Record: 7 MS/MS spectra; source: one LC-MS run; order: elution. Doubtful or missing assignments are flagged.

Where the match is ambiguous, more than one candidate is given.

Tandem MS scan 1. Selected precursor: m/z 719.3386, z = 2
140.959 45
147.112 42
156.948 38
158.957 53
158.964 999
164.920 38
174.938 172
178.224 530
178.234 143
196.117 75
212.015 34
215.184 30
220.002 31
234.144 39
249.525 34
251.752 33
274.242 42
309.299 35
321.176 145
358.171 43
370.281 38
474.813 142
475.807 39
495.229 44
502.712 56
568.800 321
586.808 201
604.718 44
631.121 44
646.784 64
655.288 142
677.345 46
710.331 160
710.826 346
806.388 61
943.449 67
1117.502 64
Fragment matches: 147.112 y1 +K | 234.144 y2 +S | 321.176 y3 +S | 677.345 y6 +ENI | 806.388 y7 +E | 943.449 y8 +H | 655.288 y11^2 +NN(+0.98)H | 358.171 b3 +KNN(+0.98) | 495.229 b4 +H | 502.712 b8^2 | 1117.502 b9 +I | 710.331 p-18^2 | 710.826 p-17^2
Putative peptide: KNN(+0.98)HHEENISSK - 55%; alternatively KN(+0.98)NHHEENISSK - 40%
The doubt is over which residue is modified.

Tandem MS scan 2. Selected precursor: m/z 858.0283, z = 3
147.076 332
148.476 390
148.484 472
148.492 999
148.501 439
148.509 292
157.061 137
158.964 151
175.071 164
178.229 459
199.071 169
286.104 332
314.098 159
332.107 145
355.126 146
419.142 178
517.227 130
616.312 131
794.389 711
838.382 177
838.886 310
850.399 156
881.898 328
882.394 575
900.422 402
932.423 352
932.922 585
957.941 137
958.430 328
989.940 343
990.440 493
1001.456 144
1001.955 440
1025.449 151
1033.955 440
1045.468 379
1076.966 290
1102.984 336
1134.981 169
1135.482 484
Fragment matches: 616.312 y5 | 838.382 y14^2 | 881.898 y15^2 +S | 932.423 y16^2 +T | 989.940 y17^2 +D | 1076.966 y19^2 +SS | 175.071 b2 +SS | 419.142 b4 +ED | 900.422 y16-64^2 | 957.941 y17-64^2 | 157.061 b2-18 | 286.104 b3-18 | 147.076 a2 | 314.098 internal SED-18 | 332.107 internal SED | 838.886 y14^2 13C | 882.394 y15^2 13C | 932.922 y16^2 13C | 990.440 y17^2 13C
Putative peptide: SSEDSSDTSSEDEEDAKRPQM(+15.99)PK picked at isotope +1 - 85%; alternatively none of these - 15%

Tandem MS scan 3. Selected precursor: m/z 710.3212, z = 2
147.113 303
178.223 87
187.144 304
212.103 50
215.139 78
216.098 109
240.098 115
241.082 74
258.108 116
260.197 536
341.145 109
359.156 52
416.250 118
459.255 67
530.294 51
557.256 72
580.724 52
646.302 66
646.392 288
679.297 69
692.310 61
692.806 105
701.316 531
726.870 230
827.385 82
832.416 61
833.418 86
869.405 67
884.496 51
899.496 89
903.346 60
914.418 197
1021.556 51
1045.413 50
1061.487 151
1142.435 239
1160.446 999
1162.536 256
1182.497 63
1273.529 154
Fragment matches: 147.113 y1 +K | 260.197 y2 +I | 827.385 y8 | 914.418 y9 +S | 1061.487 y10 +F | 1162.536 y11 +T | 258.108 b2 +EQ | 359.156 b3 +T | 1160.446 b11 | 1273.529 b12 +I | 240.098 b2-18 | 241.082 b2-17 | 341.145 b3-18 | 1142.435 b11-18 | 701.316 p-18^2 | 216.098 internal SQ
Putative peptide: EQTFSGGTSQDIK plus a sodium ion in place of a proton (+21.982 Da), site not determined - 90%

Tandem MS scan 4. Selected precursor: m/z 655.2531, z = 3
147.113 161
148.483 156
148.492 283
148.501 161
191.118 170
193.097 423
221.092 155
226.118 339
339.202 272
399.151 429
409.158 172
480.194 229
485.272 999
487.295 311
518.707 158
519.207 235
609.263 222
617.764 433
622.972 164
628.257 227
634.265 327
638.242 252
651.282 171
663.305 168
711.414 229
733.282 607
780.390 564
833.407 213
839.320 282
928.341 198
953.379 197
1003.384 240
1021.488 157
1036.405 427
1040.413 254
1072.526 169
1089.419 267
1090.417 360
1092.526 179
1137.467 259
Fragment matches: 147.113 y1 +K | 480.194 y4 +PC(+45.99)S | 1036.405 y9 | 518.707 y9^2 | 651.282 b6 | 928.341 b8 +C(+45.99)Q | 634.265 b6-17
Putative peptide: VQHN(+0.98)GNC(+45.99)QPNEESPC(+45.99)SK - 50%; alternatively VQHNGN(+0.98)C(+45.99)QPNEESPC(+45.99)SK - 10%; alternatively none of these - 40%
The doubt is over which residue is modified.

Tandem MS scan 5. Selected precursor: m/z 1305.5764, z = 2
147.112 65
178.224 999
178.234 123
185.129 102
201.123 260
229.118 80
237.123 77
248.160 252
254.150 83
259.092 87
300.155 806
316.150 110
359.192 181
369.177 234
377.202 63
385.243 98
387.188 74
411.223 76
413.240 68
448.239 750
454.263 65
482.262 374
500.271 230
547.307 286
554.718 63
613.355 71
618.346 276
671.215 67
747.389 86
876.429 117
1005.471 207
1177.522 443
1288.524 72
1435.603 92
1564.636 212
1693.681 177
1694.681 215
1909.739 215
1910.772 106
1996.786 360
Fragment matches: 147.112 y1 +K | 248.160 y2 +T | 377.202 y3 +E | 448.239 y4 +A | 547.307 y5 +V | 618.346 y6 +A | 747.389 y7 +E | 876.429 y8 +E | 1005.471 y9 +E | 1177.522 y11 +GD | 1435.603 y13 +EE | 1564.636 y14 +E | 1693.681 y15 +E | 1996.786 y18 +SSE | 185.129 b2 +AL | 300.155 b3 +D | 413.240 b4 +I | 500.271 b5 +S | 613.355 b6 +L | 359.192 y3-18 | 482.262 b5-18 | 385.243 a4 | 201.123 internal IS | 229.118 internal LD | 259.092 internal EE | 316.150 internal DIS | 1694.681 y15 13C
Putative peptide: ALDISLSSEEEEEGDEEEAVAETK picked at isotope +1 - 99%

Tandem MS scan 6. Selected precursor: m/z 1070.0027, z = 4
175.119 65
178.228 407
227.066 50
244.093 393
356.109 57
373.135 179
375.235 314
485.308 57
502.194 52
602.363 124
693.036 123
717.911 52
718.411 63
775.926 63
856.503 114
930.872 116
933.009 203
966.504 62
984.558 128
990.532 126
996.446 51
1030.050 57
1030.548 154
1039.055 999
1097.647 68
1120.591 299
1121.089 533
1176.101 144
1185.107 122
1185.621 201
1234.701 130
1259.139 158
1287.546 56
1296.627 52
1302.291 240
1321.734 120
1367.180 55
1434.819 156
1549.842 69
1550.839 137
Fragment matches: 485.308 y4 | 856.503 y7 +SQR | 984.558 y8 +Q | 1097.647 y9 +L | 1234.701 y10 +H | 1321.734 y11 +S | 1434.819 y12 +L | 717.911 y12^2 | 1549.842 y13 +D | 933.009 y16^2 +TTI | 990.532 y17^2 +D | 1039.055 y18^2 +P | 693.036 y18^3 | 1120.591 y19^2 +Y | 1185.107 y20^2 +E | 244.093 b2 +DQ | 373.135 b3 +E | 1030.050 y18-18^2 | 1030.548 y18-17^2 | 1176.101 y20-18^2 | 227.066 b2-17 | 356.109 b3-17 | 718.411 y12^2 13C | 1121.089 y19^2 13C | 1550.839 y13 13C
Putative peptide: DQEPIGEMKEEEEDTFEYPDTTIDLSHLQSQRPLQK picked at isotope +1 - 90%

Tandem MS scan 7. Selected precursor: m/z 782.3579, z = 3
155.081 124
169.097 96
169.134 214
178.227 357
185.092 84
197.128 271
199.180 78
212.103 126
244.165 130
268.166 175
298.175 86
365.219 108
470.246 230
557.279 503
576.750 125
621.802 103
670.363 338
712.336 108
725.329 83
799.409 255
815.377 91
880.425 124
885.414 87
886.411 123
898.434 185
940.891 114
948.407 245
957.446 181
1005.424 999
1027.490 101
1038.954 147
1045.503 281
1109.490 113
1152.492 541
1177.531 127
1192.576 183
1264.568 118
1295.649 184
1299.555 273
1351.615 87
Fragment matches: 470.246 y4 | 557.279 y5 +S | 670.363 y6 +L | 799.409 y7 +E | 948.407 y8 +C(+45.99) | 1005.424 y9 +G | 1152.492 y10 +F | 576.750 y10^2 | 1299.555 y11 +F | 940.891 y16^2 | 1038.954 y18^2 +PV | 197.128 b2 +VP | 268.166 b3 +A | 365.219 b4 +P | 898.434 b9 | 1045.503 b10 +F | 1192.576 b11 +F | 880.425 b9-18 | 1027.490 b10-18 | 169.134 a2 | 169.097 internal PA | 298.175 internal PVT
Putative peptide: VPAPVTMDSFFFGC(+45.99)ELSGHTR picked at isotope +1 - 98%

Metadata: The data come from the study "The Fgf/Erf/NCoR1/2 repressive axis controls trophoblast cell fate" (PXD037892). Species of origin: Mus musculus. The sample: strain: TSGFP trophoblast stem cell line; material: trophoblast stem cells; genotype: Tbl1x-3xFlag overexpression; treatment: PD0325901; dose: 3 µM; extract: anti-FLAG co-immunoprecipitation of nuclear extract, on-bead digest; method: Orbitrap Fusion Lumos. Proteins were cut into peptides with trypsin. The technique used to fragment the peptides was HCD.